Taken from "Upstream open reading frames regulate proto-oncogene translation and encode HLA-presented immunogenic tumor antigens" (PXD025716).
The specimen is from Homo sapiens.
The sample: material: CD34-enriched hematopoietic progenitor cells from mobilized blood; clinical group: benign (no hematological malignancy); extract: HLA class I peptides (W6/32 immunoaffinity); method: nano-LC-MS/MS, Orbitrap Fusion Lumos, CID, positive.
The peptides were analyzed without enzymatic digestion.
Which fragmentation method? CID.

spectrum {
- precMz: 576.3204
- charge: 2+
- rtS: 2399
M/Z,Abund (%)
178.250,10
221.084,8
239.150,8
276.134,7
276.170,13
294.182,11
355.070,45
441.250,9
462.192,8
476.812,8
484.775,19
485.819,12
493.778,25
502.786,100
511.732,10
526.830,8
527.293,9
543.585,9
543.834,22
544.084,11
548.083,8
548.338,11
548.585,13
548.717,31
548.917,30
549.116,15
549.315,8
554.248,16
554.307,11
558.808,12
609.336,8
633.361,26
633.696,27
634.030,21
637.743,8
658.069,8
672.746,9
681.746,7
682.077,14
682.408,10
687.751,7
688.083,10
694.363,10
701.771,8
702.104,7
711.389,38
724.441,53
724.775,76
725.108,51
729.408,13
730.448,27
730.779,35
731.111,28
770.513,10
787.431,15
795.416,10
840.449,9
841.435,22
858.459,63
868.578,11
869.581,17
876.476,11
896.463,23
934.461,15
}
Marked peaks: y5 = 609.336, y6 +W = 795.416, y7 +T = 896.463, b6 = 729.408, b8 2+ +TR = 493.778, b2-NH3 = 239.150, b6-H2O = 711.389, b8-H2O 2+ = 484.775
Peptide call: VRTWSVTRF (confidence 90%); or QRNVNVFKF (confidence 5%)
Modifications: none | Formula: C53H82N16O13 | Precursor error: +1.3 ppm | Share of listed intensity explained: 12% | Species: Homo sapiens